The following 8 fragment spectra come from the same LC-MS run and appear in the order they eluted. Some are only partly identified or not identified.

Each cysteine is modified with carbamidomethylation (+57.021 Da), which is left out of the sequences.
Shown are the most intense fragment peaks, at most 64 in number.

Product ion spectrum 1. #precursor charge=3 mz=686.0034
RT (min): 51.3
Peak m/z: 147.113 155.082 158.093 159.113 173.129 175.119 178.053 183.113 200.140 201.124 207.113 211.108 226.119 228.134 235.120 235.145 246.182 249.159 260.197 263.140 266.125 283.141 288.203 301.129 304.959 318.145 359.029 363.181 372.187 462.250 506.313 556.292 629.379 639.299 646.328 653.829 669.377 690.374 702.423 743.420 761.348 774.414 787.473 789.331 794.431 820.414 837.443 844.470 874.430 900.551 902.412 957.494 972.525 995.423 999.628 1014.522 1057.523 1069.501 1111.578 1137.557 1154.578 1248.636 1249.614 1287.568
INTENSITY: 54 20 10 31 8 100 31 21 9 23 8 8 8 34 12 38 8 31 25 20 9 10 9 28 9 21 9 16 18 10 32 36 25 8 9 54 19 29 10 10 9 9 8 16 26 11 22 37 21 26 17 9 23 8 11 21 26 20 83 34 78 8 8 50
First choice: INMDKYHPGYFGK(carb)VGMR
Confidence: 85%
Modifications: carbamylation on K13
Mass error: +3.2 ppm
Share of listed intensity explained: 31%
Protein: Large ribosomal subunit protein uL15 (DPMN_008500, A0A9D4RZA9)
Position in protein: 43-59
Stretches of unproven order: I1-N2, M3-Y6, G9-Y10, G12-K13, G15-M16
Fragment assignments:
175.119 → y(1)+
363.181 → y(3)+
462.250 → y(4)+
690.374 → y(6)+
837.443 → y(7)+
1057.523 → y(9)+
1154.578 → y(10)+
646.328 → y(11)++
228.134 → b(2)+
902.412 → b(7)+
158.093 → y(1)-NH3+
820.414 → y(7)-NH3+
1137.557 → y(10)-NH3+
211.108 → b(2)-NH3+
200.140 → a(2)+
874.430 → a(7)+
318.145 → int(PGY)

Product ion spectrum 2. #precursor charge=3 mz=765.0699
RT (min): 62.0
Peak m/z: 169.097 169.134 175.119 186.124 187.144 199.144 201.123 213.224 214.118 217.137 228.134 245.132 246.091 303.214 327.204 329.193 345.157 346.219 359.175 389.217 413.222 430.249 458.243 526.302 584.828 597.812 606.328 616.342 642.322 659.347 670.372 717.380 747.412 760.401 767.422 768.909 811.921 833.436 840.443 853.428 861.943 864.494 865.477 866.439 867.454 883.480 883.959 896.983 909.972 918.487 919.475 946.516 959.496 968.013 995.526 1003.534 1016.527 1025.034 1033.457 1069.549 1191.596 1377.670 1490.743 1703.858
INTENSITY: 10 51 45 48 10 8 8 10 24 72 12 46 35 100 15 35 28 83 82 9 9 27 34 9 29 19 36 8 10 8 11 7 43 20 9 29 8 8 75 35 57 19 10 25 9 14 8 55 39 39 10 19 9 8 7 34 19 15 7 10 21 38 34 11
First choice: IMNVIGEPIDERGPIPTDK(carb)R
Confidence: 80%
Fragment assignments:
175.119 → y(1)+
346.219 → y(2)+
659.347 → y(5)+
606.328 → y(10)++
768.909 → y(13)++
833.436 → y(14)++
861.943 → y(15)++
918.487 → y(16)++
968.013 → y(17)++
1025.034 → y(18)++
245.132 → b(2)+
359.175 → b(3)+
458.243 → b(4)+
329.193 → y(2)-NH3+
642.322 → y(5)-NH3+
597.812 → y(10)-NH3++
760.401 → y(13)-NH3++
853.428 → y(15)-NH3++
909.972 → y(16)-NH3++
1016.527 → y(18)-NH3++
217.137 → a(2)+
430.249 → a(4)+
186.124 → int(NV-CO)
214.118 → int(NV)
246.091 → int(MN)
327.204 → int(NVI)
345.157 → int(MNV)

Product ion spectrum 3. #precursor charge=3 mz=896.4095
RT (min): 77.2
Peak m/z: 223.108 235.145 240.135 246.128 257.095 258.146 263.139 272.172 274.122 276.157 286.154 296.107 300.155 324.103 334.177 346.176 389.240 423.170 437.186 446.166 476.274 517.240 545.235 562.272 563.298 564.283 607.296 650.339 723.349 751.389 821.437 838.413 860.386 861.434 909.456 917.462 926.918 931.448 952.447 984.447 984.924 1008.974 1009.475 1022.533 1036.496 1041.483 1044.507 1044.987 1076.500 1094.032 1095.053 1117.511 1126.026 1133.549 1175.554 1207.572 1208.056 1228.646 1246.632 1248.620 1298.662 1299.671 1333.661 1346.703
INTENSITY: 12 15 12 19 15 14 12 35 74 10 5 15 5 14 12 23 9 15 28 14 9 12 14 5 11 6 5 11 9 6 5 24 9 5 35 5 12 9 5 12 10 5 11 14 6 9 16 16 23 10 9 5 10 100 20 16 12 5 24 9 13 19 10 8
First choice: LCYVALDFEQEM(ox)QIASTSSSLEK plus a sodium ion in place of a proton (+21.982 Da), site not determined
Confidence: 90%
Protein: Actin (DPMN_090958, A0A9D4QYS5)
Position in protein: 217-239
Fragment assignments:
276.157 → y(2)+
389.240 → y(3)+
476.274 → y(4)+
563.298 → y(5)+
650.339 → y(6)+
751.389 → y(7)+
838.413 → y(8)+
909.456 → y(9)+
1022.533 → y(10)+
926.918 → y(16)++
984.447 → y(17)++
1076.500 → y(19)++
1126.026 → y(20)++
1207.572 → y(21)++
274.122 → b(2)+
437.186 → b(3)+
607.296 → b(5)+
258.146 → y(2)-H2O+
1133.549 → y(11)-NH3+
1094.032 → y(20)-CH4SO++
1117.511 → y(20)-NH3++
1175.554 → y(21)-CH4SO++
246.128 → a(2)+
235.145 → int(YV-CO)
263.139 → int(YV)
296.107 → int(CY-CO)
300.155 → int(ALD)
324.103 → int(CY)
334.177 → int(YVA)
423.170 → int(CYV)

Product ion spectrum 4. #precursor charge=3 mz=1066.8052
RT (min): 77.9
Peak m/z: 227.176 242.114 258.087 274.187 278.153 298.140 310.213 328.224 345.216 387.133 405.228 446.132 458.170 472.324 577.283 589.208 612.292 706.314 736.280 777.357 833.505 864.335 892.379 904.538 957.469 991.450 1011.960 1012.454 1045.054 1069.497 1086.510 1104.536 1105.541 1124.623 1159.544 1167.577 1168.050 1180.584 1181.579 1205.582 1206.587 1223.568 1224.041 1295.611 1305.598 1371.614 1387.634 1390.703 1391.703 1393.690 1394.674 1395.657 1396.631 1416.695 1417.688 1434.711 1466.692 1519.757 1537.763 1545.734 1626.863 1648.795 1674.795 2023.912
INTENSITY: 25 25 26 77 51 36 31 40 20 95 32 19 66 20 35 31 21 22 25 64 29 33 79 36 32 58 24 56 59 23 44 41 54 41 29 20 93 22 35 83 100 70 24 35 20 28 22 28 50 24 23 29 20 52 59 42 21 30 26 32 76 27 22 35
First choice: CPEAMFQPSFLGMESAGIHETTYNSIMK, carrying a sodium ion in place of a proton (+21.982 Da) at an undetermined site
Confidence: 40%
Fragment assignments:
278.153 → y(2)+
957.469 → y(8)+
1086.510 → y(9)+
1223.568 → y(10)+
612.292 → y(10)++
1393.690 → y(12)+
1168.050 → y(21)++
1305.598 → y(23)++
258.087 → b(2)+
387.133 → b(3)+
458.170 → b(4)+
589.208 → b(5)+
736.280 → b(6)+
864.335 → b(7)+
1069.497 → y(9)-NH3+
298.140 → int(PEA)

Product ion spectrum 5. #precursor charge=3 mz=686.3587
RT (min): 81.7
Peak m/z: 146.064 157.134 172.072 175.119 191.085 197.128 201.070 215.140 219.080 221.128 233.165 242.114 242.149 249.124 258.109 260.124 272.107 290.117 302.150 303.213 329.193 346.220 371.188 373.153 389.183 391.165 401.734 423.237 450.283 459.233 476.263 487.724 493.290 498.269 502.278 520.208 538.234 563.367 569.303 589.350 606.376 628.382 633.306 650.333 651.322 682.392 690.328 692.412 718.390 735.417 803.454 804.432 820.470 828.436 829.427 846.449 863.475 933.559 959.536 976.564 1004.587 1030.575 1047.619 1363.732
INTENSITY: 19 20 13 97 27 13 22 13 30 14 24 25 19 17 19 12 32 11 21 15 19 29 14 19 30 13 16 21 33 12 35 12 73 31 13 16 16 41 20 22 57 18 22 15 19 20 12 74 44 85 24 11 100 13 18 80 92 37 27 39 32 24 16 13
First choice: MSATFIGNSTAIQELFK(carb)R
Confidence: 90%
Modifications: carbamylation on K17
Mass error: +6.4 ppm
Share of listed intensity explained: 59%
Stretches of unproven order: M1-S2, G7-A11
Fragment assignments:
175.119 → y(1)+
346.220 → y(2)+
493.290 → y(3)+
606.376 → y(4)+
735.417 → y(5)+
863.475 → y(6)+
976.564 → y(7)+
219.080 → b(2)+
290.117 → b(3)+
391.165 → b(4)+
538.234 → b(5)+
651.322 → b(6)+
329.193 → y(2)-NH3+
476.263 → y(3)-NH3+
589.350 → y(4)-NH3+
718.390 → y(5)-NH3+
846.449 → y(6)-NH3+
423.237 → y(6)-H2O++
959.536 → y(7)-NH3+
1030.575 → y(8)-NH3+
201.070 → b(2)-H2O+
272.107 → b(3)-H2O+
373.153 → b(4)-H2O+
633.306 → b(6)-H2O+
690.328 → b(7)-H2O+
191.085 → a(2)+
172.072 → int(GN)
221.128 → int(TF-CO)
242.114 → int(SAT-H2O)
242.149 → int(IQ)
249.124 → int(TF)
258.109 → int(QE)
260.124 → int(SAT)

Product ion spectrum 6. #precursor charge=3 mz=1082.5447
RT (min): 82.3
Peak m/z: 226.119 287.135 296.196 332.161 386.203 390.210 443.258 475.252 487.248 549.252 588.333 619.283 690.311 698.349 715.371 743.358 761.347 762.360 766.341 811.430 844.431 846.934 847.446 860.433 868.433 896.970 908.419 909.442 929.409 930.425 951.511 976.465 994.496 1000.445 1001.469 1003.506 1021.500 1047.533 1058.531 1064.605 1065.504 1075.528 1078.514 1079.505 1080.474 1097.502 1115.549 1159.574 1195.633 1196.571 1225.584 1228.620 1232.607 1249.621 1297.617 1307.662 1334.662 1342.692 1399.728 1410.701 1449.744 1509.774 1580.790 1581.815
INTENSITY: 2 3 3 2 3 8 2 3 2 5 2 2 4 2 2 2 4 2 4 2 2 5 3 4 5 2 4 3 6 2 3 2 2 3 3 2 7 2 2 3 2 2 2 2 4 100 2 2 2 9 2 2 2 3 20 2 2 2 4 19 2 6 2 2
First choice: no confident match

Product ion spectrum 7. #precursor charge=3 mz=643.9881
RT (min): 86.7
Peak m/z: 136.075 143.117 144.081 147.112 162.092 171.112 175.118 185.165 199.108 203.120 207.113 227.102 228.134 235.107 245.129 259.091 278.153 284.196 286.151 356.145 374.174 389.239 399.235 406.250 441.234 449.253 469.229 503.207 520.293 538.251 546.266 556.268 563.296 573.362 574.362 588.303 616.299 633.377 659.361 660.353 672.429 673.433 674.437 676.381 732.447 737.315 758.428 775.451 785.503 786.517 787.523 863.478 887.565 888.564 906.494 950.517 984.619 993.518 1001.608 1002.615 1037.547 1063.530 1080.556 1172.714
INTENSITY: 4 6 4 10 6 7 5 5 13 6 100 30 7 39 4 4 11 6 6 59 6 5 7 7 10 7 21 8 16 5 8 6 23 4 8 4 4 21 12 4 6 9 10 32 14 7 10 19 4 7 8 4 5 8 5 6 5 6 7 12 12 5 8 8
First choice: SFFPEEISSMVLNK(carb)MK
Confidence: 90%
Modifications: carbamylation on K14
Mass error: +2.5 ppm
Share of listed intensity explained: 62%
Protein: Heat shock protein 70 (DPMN_076441, A0A9D3YM93)
Position in protein: 113-128
Stretches of unproven order: S1-F2, F3-E6
Fragment assignments:
147.112 → y(1)+
278.153 → y(2)+
449.253 → y(3)+
563.296 → y(4)+
676.381 → y(5)+
775.451 → y(6)+
906.494 → y(7)+
993.518 → y(8)+
1080.556 → y(9)+
235.107 → b(2)+
737.315 → b(6)+
546.266 → y(4)-NH3+
659.361 → y(5)-NH3+
758.428 → y(6)-NH3+
1063.530 → y(9)-NH3+
207.113 → a(2)+
199.108 → int(PE-CO)
227.102 → int(PE)
228.134 → int(LN)
245.129 → int(FP)
259.091 → int(EE)
286.151 → int(NK(carb))
356.145 → int(PEE)
399.235 → int(LNK(carb))
469.229 → int(PEEI)

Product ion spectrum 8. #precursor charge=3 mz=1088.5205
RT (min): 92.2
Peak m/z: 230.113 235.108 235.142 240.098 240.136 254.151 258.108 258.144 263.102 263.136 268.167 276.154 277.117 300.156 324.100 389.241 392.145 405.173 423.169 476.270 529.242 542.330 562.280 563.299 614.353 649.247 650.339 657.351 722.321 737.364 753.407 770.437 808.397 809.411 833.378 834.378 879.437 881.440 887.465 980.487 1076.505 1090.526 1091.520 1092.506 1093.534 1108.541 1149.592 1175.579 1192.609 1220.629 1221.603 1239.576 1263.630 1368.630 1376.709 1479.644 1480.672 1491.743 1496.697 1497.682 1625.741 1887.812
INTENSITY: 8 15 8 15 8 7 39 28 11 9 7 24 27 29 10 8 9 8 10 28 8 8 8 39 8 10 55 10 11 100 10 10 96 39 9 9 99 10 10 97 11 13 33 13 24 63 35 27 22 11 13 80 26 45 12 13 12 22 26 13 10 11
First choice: DIKEK(carb)LCYVALDFEQEMQTAASSSSLEK
Confidence: 45%
Not ruled out: DIK(carb)EKLCYVALDFEQEMQTAASSSSLEK - 45%
Fragment assignments, assuming the first:
276.154 → y(2)+
389.241 → y(3)+
476.270 → y(4)+
563.299 → y(5)+
650.339 → y(6)+
737.364 → y(7)+
808.397 → y(8)+
879.437 → y(9)+
980.487 → y(10)+
1108.541 → y(11)+
1239.576 → y(12)+
1368.630 → y(13)+
1496.697 → y(14)+
1625.741 → y(15)+
1887.812 → y(17)+
657.351 → b(5)+
770.437 → b(6)+
1093.534 → b(8)+
1192.609 → b(9)+
1263.630 → b(10)+
1376.709 → b(11)+
1491.743 → b(12)+
258.144 → y(2)-H2O+
1090.526 → y(11)-H2O+
1091.520 → y(11)-NH3+
1479.644 → y(14)-NH3+
753.407 → b(6)-NH3+
1076.505 → b(8)-NH3+
1175.579 → b(9)-NH3+
230.113 → int(QT)
235.108 → int(DF-CO)
235.142 → int(YV-CO)
240.098 → int(EQ-H2O)
258.108 → int(EQ)
263.102 → int(DF)
263.136 → int(YV)
277.117 → int(FE)
300.156 → int(ALD)
324.100 → int(CY)
392.145 → int(DFE)
405.173 → int(FEQ)
423.169 → int(CYV)
542.330 → int(IKEK(carb))

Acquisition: The sample was taken from Dreissena polymorpha. Protease used: trypsin. Instrument used: Q Exactive.